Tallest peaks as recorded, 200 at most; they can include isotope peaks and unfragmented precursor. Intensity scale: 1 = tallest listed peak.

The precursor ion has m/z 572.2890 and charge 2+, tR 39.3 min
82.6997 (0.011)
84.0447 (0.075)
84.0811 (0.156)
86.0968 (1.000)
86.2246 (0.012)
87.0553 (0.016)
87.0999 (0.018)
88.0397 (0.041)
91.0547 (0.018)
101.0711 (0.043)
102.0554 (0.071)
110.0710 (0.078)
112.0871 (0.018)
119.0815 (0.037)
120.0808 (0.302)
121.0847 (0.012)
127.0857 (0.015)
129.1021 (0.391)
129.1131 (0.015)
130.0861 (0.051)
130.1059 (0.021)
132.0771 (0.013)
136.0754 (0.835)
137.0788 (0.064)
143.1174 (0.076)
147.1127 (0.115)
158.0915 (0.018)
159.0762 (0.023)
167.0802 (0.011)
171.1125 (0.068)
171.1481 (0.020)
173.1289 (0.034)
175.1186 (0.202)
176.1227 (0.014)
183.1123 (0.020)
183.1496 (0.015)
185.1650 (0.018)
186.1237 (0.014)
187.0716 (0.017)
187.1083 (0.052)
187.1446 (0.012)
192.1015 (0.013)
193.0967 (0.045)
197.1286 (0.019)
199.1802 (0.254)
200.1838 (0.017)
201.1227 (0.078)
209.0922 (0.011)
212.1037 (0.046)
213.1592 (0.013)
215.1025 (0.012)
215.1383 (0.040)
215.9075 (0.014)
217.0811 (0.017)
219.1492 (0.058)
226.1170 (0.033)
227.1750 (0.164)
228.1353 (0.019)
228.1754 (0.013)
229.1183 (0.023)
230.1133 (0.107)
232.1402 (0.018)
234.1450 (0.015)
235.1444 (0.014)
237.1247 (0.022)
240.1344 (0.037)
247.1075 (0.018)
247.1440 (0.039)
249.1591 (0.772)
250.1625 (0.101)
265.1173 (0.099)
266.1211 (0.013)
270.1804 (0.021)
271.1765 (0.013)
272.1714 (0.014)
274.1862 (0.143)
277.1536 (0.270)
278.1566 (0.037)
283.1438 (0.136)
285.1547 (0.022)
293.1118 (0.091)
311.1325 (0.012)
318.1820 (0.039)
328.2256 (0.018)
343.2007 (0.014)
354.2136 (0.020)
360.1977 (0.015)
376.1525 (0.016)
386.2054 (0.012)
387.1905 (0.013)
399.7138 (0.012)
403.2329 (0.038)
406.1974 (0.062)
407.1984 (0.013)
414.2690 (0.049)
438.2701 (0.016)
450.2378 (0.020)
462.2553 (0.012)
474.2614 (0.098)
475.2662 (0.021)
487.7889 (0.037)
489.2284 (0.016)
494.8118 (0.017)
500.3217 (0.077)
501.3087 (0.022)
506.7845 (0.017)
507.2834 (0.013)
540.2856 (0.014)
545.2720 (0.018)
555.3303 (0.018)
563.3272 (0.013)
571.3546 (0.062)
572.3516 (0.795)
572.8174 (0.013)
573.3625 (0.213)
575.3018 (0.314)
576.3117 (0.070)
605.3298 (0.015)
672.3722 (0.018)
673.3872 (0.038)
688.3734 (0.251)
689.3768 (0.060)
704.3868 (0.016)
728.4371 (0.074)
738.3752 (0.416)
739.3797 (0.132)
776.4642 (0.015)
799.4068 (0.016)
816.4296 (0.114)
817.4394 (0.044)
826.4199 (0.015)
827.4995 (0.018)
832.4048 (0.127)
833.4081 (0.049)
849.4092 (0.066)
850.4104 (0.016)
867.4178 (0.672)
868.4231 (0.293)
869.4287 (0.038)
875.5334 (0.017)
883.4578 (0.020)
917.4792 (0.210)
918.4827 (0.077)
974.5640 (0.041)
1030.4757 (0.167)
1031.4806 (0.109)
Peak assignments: 86.0968 [immonium L/I] | 136.0754 [immonium Y] | 249.1591 [a2] | 867.4178 [y7] | 738.3752 [y6] | 868.4231 [y7 isotope] | 277.1536 [b2] | 175.1186 [y1] | 1030.4757 [y8] | 274.1862 [y2] | 739.3797 [y6 isotope] | 1031.4806 [y8 isotope] | 250.1625 [a2 isotope] | 265.1173 [internal-YT] | 474.2614 [y4] | 293.1118 [internal-YE] | 201.1227 [internal-EV-CO] | 84.0447 [immonium E-H2O] | 102.0554 [immonium E] | 849.4092 [y7-H2O] | 137.0788 [immonium Y isotope] | 406.1974 [b3] | 403.2329 [y3] | 869.4287 [y7 2nd isotope] | 278.1566 [b2 isotope] | 229.1183 [internal-EV] | 237.1247 [internal-YT-CO] | 475.2662 [y4 isotope] | 87.0999 [immonium L/I isotope] | 112.0871 [immonium R-NH3] | 247.1075 [internal-YT-H2O] | 158.0915 [y1-NH3] | 850.4104 [y7-H2O isotope] | 129.1131 [immonium R] | 176.1227 [y1 isotope] | 407.1984 [b3 isotope] | 266.1211 [internal-YT isotope] | 386.2054 [y3-NH3]
Candidates, best first: {"IYEYTAEVR": "very high, 99%"}
Mods: none; Chemical formula: C52H78N12O17; Monoisotopic mass: 1142.5608 Da; Precursor mass error: +2.3 ppm; Share of listed intensity explained: 50%; Bonds covered: 7 of 8; Protein match: Vitellogenin domain-containing protein (A0A7M7G6M5); Location: 34-42; Observed mass: 1142.563 Da
Further peaks fit a co-eluting peptide: LLTQLTNQGR, 2+, precursor 572.33. Ions: 227.1750 [b2] | 232.1402 [y2] | 360.1977 [y3] | 688.3734 [y6] | 816.4296 [y7] | 917.4792 [y8]

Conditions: Taxon: Nasonia vitripennis. Enzymatic digestion was performed using trypsin. The spectra were recorded on Q Exactive HF.